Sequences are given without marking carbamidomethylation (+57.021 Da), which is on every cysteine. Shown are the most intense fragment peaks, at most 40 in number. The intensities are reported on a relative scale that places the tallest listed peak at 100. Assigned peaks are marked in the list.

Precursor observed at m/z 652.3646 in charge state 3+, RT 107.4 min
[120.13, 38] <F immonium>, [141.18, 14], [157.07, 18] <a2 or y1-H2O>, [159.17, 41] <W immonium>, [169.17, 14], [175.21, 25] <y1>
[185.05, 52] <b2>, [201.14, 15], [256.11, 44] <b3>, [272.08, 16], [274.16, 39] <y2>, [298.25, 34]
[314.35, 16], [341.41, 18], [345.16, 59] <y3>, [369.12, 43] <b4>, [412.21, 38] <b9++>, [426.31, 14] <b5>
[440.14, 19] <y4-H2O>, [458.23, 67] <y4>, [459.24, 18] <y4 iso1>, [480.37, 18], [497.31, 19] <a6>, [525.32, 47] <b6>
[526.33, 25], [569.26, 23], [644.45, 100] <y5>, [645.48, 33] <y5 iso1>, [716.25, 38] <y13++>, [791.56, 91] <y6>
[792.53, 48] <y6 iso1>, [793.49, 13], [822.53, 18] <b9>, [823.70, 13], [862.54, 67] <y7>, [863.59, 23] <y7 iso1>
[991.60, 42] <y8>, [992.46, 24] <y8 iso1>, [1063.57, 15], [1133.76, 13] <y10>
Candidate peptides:
1. LAALGVPAEAAEAFWLAVR | very strong
Elemental formula: C92H143N23O24; Theoretical neutral mass: 1954.0676 Da; Bonds covered: 14 of 18; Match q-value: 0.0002; Source protein: Glutamate--tRNA ligase 2 (gltX2, A9W982); Protein positions: 328-346; Protein's organism: Methylorubrum extorquens; Neutral mass: 1954.072 Da

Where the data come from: Taxon: Methylorubrum extorquens PA1. Sample conditions: strain: PA1; material: bacterial cells. Peptides were generated by digestion with trypsin. The fragmentation method was HCD, and the measurements were made on Orbitrap Fusion. Fragment masses are of low resolution, good to about 0.5 m/z.